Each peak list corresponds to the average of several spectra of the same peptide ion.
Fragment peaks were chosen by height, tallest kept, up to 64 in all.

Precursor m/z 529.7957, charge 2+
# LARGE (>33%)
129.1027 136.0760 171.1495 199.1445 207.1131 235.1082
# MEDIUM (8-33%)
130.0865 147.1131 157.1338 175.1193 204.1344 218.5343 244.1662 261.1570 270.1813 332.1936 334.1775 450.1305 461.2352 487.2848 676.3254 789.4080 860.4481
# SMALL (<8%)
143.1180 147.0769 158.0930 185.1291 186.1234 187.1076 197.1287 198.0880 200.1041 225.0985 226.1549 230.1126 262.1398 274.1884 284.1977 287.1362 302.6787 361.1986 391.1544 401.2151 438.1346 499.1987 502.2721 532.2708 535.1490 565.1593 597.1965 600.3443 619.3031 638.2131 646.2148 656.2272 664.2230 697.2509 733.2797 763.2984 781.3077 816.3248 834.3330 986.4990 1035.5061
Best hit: VVALGSAAQDK (confidence 45%); or VVALGSAAQ[+0.9840]NK (confidence 25%); or VVALGSAAQN[+0.9840]K (confidence 20%)
Fragment annotation, taking the likeliest candidate: 129.1027 = y(1)-H2O; 130.0865 = y(1)-NH3; 147.1131 = y(1); 171.1495 = a(2); 199.1445 = b(2); 230.1126 = int(SAA); 262.1398 = y(2); 270.1813 = b(3); 284.1977 = int(VAL); 287.1362 = int(GSAA); 461.2352 = y(4); 532.2708 = y(5); 619.3031 = y(6); 676.3254 = y(7); 789.4080 = y(8); 860.4481 = y(9)

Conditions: Taxon: Escherichia coli. Fragmentation technique: HCD.